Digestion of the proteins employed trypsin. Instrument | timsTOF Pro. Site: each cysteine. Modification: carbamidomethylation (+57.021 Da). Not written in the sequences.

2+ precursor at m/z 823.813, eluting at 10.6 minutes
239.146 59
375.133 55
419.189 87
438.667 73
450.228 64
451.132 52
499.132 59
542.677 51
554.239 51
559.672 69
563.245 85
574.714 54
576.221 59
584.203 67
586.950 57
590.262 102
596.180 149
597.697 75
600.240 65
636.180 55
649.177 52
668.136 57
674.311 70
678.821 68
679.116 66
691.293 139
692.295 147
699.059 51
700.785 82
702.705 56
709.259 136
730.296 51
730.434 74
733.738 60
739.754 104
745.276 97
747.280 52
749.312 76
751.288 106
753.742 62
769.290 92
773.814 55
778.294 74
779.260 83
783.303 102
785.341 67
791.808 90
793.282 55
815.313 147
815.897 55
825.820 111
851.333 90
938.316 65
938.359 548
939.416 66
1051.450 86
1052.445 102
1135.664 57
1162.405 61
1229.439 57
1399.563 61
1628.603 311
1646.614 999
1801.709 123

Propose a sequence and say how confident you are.
SCSNM[+15.9949]LSCTGNEDR
Conf.: firm
Other possibilities: none close

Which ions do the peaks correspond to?
419.189 [y3+], 590.262 [y5+], 691.293 [y6+], 851.333 [y7+], 938.359 [y8+], 1051.450 [y9+], 1399.563 [y12+], 596.180 [b5+], 709.259 [b6+], 778.294 [b7-H2O+], 779.260 [b7-NH3+], 938.316 [b8-H2O+], 815.313 [precursor-NH3++], 1646.614 [precursor+], 1052.445 [y9+ isotope]

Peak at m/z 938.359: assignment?
It is y8+ at m/z 938.359: the last 8 residues (SCTGNEDR), charge 1+.

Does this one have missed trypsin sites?
None.

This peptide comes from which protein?
Urokinase plasminogen activator surface receptor-like (LOC109089066, A0A8C1L0K4, Cyprinus carpio), residues 118 to 131.